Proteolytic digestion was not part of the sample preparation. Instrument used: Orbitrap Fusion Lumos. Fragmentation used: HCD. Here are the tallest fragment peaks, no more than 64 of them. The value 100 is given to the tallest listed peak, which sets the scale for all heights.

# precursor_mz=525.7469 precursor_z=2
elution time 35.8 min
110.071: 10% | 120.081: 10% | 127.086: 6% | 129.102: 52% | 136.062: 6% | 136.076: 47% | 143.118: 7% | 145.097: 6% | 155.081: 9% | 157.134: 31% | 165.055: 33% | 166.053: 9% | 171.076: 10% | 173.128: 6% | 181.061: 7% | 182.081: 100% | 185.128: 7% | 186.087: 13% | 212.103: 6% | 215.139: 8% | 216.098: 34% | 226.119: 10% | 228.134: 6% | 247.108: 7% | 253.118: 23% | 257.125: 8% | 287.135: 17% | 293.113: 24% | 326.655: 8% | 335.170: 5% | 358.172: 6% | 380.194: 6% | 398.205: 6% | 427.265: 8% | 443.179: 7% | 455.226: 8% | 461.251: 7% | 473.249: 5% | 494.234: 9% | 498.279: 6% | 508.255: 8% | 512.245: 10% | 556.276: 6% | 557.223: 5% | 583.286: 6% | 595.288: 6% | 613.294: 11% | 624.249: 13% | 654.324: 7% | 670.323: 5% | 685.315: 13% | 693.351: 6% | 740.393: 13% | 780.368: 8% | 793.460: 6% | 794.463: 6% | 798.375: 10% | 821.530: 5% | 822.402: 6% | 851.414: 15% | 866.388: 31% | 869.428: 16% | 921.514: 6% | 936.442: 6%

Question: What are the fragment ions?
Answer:
m/z 182.081: y1
m/z 253.118: y2
m/z 216.098: b2
m/z 287.135: b3
m/z 512.245: b6
m/z 613.294: b7
m/z 798.375: b9
m/z 494.234: b6-H2O
m/z 595.288: b7-H2O
m/z 780.368: b9-H2O
m/z 226.119: internal-AGP
m/z 257.125: internal-QAG
m/z 358.172: internal-ATGQ
m/z 455.226: internal-PATGQ
m/z 136.076: imm(Y)

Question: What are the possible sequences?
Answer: SQAGPATGQAY
Conf.: 99%
Another precursor seems to contribute: ALKNPSEEY (2+), giving b2 185.128, b4 427.265, y5 624.249, b7 740.393, y7 866.388